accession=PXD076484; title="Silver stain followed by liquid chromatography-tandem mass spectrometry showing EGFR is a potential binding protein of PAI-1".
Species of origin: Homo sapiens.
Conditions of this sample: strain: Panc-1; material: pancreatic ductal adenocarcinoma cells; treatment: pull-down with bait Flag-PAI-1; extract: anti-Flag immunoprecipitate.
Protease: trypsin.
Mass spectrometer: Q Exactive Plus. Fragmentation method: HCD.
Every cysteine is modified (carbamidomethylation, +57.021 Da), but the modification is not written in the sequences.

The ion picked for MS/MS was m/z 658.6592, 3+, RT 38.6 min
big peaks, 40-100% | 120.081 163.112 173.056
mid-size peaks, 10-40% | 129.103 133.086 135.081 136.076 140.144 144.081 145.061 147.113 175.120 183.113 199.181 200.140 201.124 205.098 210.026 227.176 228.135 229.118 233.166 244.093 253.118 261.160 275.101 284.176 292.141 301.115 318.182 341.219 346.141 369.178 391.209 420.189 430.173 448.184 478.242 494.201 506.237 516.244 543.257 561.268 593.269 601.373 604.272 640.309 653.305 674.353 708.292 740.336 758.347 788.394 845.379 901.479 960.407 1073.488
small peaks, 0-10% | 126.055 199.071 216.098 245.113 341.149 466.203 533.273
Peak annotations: 253.118 -> y2, 604.272 -> y5, 758.347 -> y7, 845.379 -> y8, 960.407 -> y9, 1073.488 -> y10, 173.056 -> b2, 244.093 -> b3, 301.115 -> b4, 448.184 -> b5, 561.268 -> b6, 674.353 -> b7, 788.394 -> b8, 901.479 -> b9, 740.336 -> y7-H2O, 430.173 -> b5-H2O, 543.257 -> b6-H2O, 145.061 -> a2, 216.098 -> a3, 420.189 -> a5, 533.273 -> a6, 292.141 -> int. PGH, 318.182 -> int. GFL, 341.219 -> int. LIN, 391.209 -> int. PGHV, 506.237 -> int. PGHVD, 653.305 -> int. PGHVDF, 120.081 -> imm. F
Best hit: DGAGFLINLIDSPGHVDFS, probability 0.99
Formula: C89H132N22O29
Calculated monoisotopic mass: 1972.9531 Da
Mass error: +1.4 ppm
Bonds covered: 13 of 18
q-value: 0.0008
Protein: Elongation factor 2 (EEF2, P13639)
Stretches of unproven order: D1-G2, P13-G14, H15-D17, F18-S19